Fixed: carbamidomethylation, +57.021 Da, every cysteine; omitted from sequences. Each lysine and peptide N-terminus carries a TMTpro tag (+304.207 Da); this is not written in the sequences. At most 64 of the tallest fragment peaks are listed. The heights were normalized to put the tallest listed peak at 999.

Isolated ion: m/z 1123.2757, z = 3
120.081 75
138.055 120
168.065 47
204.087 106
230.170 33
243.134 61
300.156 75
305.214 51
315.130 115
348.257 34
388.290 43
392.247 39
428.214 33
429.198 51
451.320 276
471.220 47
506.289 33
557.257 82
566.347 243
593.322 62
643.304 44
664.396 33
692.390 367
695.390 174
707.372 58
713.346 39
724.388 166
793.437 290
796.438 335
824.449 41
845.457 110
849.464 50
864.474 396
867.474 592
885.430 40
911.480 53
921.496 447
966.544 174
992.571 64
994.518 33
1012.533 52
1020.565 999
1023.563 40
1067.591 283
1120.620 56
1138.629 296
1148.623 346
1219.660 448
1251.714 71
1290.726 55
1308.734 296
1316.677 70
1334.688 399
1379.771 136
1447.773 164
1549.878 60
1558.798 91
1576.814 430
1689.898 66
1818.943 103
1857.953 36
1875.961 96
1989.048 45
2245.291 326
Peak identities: y1+ +K = 451.320 | y2+ +D = 566.347 | y3+ +E = 695.390 | y4+ +T = 796.438 | y5+ +A = 867.474 | y6+ +V = 966.544 | y7+ +T = 1067.591 | y8+ +A = 1138.629 | y9+ +L = 1251.714 | y10+ +G = 1308.734 | y11+ +A = 1379.771 | y13+ +GL = 1549.878 | b1+ +S = 392.247 | b2+ +N = 506.289 | b3+ +S = 593.322 | b4+ +V = 692.390 | b5+ +T = 793.437 | b6+ +A = 864.474 | b7+ +G = 921.496 | b8+ +V = 1020.565 | b9+ +Q = 1148.623 | b10+ +A = 1219.660 | b11+ +D = 1334.688 | b12+ +L = 1447.773 | b13+ +E = 1576.814 | b14+ +L = 1689.898 | b15+ +E = 1818.943 | b16+ +G = 1875.961 | b17+ +L = 1989.048 | y5-H2O+ = 849.464 | y8-H2O+ = 1120.620 | y10-H2O+ = 1290.726 | b11-H2O+ = 1316.677 | b13-H2O+ = 1558.798 | b16-H2O+ = 1857.953 | a4+ = 664.396 | a8+ = 992.571 | int LE = 243.134 | int ADL = 300.156 | int QAD = 315.130 | int QADL = 428.214 | int ADLE = 429.198 | cleaved tag = 305.214
Leading candidate: SNSVTAGVQADLELEGLAGLATVATEDK
Conf.: 99%
Elemental formula: C132[13C]14H245N33[15N]4O52
Calculated mass: 3366.8015 Da
Intensity explained: 84%
Cleavages seen: 27 of 27
Protein match: Disks large-associated protein 3 (Dlgap3, P97838)
Location: 672-699
Species: Rattus norvegicus
Precursor neutral mass: 3366.805 Da

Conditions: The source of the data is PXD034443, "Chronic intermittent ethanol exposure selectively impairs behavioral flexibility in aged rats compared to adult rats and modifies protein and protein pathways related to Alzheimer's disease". The sample is from Rattus norvegicus. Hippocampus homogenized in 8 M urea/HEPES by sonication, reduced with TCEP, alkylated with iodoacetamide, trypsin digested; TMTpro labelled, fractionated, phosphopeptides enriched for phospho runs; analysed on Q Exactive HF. Cleavage enzyme: trypsin. Spectrometer: Q Exactive HF.